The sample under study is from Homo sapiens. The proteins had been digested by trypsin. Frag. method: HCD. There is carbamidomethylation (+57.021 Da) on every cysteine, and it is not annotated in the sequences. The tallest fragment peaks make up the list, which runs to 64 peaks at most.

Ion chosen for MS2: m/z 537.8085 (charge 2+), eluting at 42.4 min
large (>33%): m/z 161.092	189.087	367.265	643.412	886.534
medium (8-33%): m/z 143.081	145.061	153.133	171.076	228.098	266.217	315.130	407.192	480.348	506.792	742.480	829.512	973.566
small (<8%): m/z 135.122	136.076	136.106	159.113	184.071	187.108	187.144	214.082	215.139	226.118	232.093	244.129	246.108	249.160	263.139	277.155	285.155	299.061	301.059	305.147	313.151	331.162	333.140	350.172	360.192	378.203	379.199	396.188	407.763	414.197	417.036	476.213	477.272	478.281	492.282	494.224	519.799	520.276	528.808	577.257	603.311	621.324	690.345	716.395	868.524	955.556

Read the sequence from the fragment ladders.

The precursor ion at m/z 537.8085 carries charge 2+, so its neutral mass is 1073.602 Da.

y ions in order from the C-terminus, measured from water plus a proton (19.018):
y1 153.133: +134.115 = K(+6.02)
y2 266.217: +113.084 = L/I
y3 367.265: +101.048 = T
y4 480.348: +113.083 = L/I
y5 643.412: +163.064 = Y
y6 742.480: +99.068 = V
y7 829.512: +87.032 = S
y8 886.534: +57.022 = G
y9 973.566: +87.032 = S
Gap from the last y ion to MH+: 101.04 = T

b ladder, read from the N-terminal end, beginning with a proton (1.007):
b2 189.087: +188.080 = maybe G + M, or S + T; order not shown
b3 246.108: +57.021 = G
b4 333.140: +87.032 = S

Peptide: TSGSVYITLK(+6) | calculated mass: 1073.606 Da. Caveat: nothing in these steps tells L from I.

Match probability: 99%
Matched peaks:
- y1, 153.133
- y2, 266.217
- y3, 367.265
- y4, 480.348
- y5, 643.412
- y6, 742.480
- y7, 829.512
- y8, 886.534
- y9, 973.566
- b2, 189.087
- b3, 246.108
- b4, 333.140
- y1-H2O, 135.122
- y1-NH3, 136.106
- y8-H2O, 868.524
- y9-H2O, 955.556
- y9-H2O²⁺, 478.281
- b2-H2O, 171.076
- b3-H2O, 228.098
- b4-H2O, 315.130
- b5-H2O, 414.197
- b6-H2O, 577.257
- b7-H2O, 690.345
- a2, 161.092
- a4, 305.147
- prec-H2O²⁺, 528.808
- int. SG, 145.061
- int. SV-CO, 159.113
- int. SV, 187.108
- int. IT-CO, 187.144
- int. SGS-H2O, 214.082
- int. IT, 215.139
- int. GSV-H2O, 226.118
- int. SGS, 232.093
- int. GSV, 244.129
- int. YI-CO, 249.160
- int. VY, 263.139
- int. YI, 277.155
- int. SGSV, 331.162
- int. SVY, 350.172
- int. YIT-H2O, 360.192
- int. YIT, 378.203
- int. GSVY, 407.192
- int. VYIT, 477.272
- imm Y, 136.076